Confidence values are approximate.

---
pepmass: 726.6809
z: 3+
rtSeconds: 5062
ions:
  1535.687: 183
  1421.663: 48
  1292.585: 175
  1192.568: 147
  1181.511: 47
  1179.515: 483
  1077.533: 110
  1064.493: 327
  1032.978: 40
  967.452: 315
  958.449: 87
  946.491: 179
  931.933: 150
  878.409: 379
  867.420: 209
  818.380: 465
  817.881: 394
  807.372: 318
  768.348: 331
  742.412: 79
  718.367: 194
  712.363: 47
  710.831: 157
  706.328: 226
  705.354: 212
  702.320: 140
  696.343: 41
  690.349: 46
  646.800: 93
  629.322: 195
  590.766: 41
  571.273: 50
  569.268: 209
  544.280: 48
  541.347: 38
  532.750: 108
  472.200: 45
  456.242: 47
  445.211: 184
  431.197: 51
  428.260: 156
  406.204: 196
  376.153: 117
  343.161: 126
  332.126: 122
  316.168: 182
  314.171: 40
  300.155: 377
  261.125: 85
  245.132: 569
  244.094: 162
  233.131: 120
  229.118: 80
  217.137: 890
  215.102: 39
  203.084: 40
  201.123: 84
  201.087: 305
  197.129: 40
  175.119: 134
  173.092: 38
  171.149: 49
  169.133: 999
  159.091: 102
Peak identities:
mz,ion
175.119,y1 +R
406.204,y4 +GSS
569.268,y5 +Y
706.328,y6 +H
807.372,y7 +T
878.409,y8 +A
1064.493,y9 +W
532.750,y9(2+)
1179.515,y10 +D
1292.585,y11 +I
646.800,y11(2+)
710.831,y12(2+) +Q
1535.687,y13 +D
768.348,y13(2+)
817.881,y14(2+) +V
867.420,y15(2+) +V
931.933,y16(2+) +E
967.452,y17(2+) +A
1032.978,y18(2+) +M
245.132,b2 +LM
316.168,b3 +A
445.211,b4 +E
544.280,b5 +V
431.197,y8-17(2+)
702.320,y12-17(2+)
958.449,y17-18(2+)
217.137,a2
173.092,int(AT)
201.087,int(AE)
201.123,int(EV-28)
203.084,int(MA)
215.102,int(VD)
229.118,int(EV)
244.094,int(DQ)
300.155,int(AEV)
314.171,int(VVD)
332.126,int(MAE)
343.161,int(VDQ)
456.242,int(VDQI)
472.200,int(DQID)
159.091,imm. W
818.380,y14(2+) iso1
Leading candidate: LMAEVVDQIDWATHYGSSR 0.99
PTMs: none
Elemental formula: C95H144N26O31S
Monoisotopic mass: 2177.0212 Da
Precursor mass error: -0.1 ppm
Share of listed intensity explained: 74%
From protein: aldehyde dehydrogenase (NAD(+)) (Pden_3260, A1B745)
Species: Paracoccus denitrificans
Measured neutral mass: 2177.021 Da

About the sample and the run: Species of origin: Paracoccus denitrificans SD1. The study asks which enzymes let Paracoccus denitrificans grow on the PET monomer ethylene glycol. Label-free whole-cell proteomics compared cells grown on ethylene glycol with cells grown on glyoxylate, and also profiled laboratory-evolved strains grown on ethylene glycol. Conditions of this sample: material: cells. Peptides were generated by digestion with trypsin. Note that the data were acquired on Orbitrap Exploris 480 with HCD fragmentation.